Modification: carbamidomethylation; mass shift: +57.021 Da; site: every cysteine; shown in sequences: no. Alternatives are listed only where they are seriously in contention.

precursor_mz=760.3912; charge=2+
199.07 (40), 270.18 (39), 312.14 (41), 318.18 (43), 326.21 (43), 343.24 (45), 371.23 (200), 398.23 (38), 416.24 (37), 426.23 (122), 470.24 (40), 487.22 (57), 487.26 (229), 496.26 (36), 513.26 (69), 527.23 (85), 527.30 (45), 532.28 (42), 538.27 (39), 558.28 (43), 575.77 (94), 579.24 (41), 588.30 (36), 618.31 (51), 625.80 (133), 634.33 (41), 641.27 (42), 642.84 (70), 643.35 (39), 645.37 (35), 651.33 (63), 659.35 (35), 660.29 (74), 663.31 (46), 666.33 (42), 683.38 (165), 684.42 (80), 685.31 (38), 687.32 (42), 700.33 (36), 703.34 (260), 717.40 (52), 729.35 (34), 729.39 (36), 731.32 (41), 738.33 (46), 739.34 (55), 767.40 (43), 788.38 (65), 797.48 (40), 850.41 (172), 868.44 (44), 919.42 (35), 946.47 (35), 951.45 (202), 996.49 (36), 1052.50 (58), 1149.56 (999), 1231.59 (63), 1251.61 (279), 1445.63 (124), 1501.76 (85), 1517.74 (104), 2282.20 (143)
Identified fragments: 487.26 is y4, 703.34 is y6, 850.41 is y7, 951.45 is y8, 1052.50 is y9, 1149.56 is y10, 625.80 is y11 2+, 270.18 is b3, 371.23 is b4, 470.24 is y4-NH3, 666.33 is y12-H2O 2+, 343.24 is a4
Suggested sequence: GLVTPTTFSEPSQR [very strong, 99%]
PTMs: none
Formula: C66H106N18O23
Share of listed intensity explained: 43%
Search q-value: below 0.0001
Protein match: Large ribosomal subunit protein eL27B (rpl2702, O74538)
Location: 94-107
Precursor neutral mass: 1518.768 Da
Stretches of unproven order: G1-V3, S9-E10, P11-R14

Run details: The sample was sourced from Schizosaccharomyces pombe 927. Anti-cMyc immunoprecipitation from mitochondria (Mg2+), short SDS-PAGE migration, Coomassie staining, in-gel trypsin digestion; nanoElute C18 Aurora column 100 min gradient, timsTOF Pro PASEF DDA, m/z 100-1700. Experimental condition: material: mitochondria; extract: anti-cMyc immunoprecipitate. The proteins were cleaved with trypsin. The measurements were made on timsTOF Pro.